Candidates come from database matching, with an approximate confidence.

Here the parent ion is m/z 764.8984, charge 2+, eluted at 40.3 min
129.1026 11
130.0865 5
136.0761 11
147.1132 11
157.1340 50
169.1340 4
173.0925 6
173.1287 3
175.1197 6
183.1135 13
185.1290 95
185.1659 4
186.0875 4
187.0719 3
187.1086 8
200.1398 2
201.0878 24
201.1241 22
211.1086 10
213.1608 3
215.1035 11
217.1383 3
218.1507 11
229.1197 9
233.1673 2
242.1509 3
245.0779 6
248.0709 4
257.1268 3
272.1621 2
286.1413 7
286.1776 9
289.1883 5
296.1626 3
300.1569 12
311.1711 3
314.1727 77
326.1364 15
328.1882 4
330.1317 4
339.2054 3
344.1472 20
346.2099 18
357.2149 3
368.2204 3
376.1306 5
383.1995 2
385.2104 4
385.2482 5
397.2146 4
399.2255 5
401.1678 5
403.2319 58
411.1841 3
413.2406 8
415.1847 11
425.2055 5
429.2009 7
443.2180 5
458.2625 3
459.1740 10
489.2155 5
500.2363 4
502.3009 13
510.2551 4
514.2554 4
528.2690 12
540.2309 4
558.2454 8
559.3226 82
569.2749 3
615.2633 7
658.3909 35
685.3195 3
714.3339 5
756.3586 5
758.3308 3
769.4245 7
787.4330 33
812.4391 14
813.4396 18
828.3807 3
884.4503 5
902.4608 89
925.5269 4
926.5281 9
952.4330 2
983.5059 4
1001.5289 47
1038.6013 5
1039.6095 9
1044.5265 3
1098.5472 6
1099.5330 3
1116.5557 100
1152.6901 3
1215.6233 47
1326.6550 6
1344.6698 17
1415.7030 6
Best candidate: LAEVDVDEVGVGGAAK (0.99)
Modified residues: none
Molecular formula: C65H109N17O25
Calculated monoisotopic mass: 1527.7781 Da
Mass error: +2.7 ppm
Backbone bonds with an ion: 15 of 15
Precursor neutral mass: 1527.782 Da
What each peak is:
147.11,y1
218.15,y2
289.19,y3
346.21,y4
403.23,y5
502.30,y6
559.32,y7
658.39,y8
787.43,y9
902.46,y10
1001.53,y11
1116.56,y12
1215.62,y13
1344.67,y14
1415.70,y15
185.13,b2
314.17,b3
413.24,b4
528.27,b5
129.10,y1-H2O
130.09,y1-NH3
200.14,y2-H2O
201.12,y2-NH3
272.16,y3-NH3
769.42,y9-H2O
884.45,y10-H2O
443.22,y10-NH3++
1098.55,y12-H2O
1099.53,y12-NH3
1326.66,y14-H2O
296.16,b3-H2O
510.26,b5-H2O
157.13,a2
286.18,a3
385.25,a4
173.09,internal AE-CO
186.09,internal GGA
187.11,internal VD-CO
201.09,internal AE
211.11,internal EV-H2O
215.10,internal VD
229.12,internal EV
245.08,internal DE
257.13,internal GGAA
286.14,internal EVG
300.16,internal AEV
326.14,internal EVD-H2O
330.13,internal DVD
344.15,internal EVD
385.21,internal EVGV
401.17,internal DEVG
415.18,internal AEVD
429.20,internal VDVD
459.17,internal DVDE

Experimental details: Recorded for this sample: organism: Pseudodiploria clivosa; material: coral nubbin (tissue with skeleton). Proteolytic enzyme: trypsin. What were the spectra measured on? Orbitrap Fusion Lumos.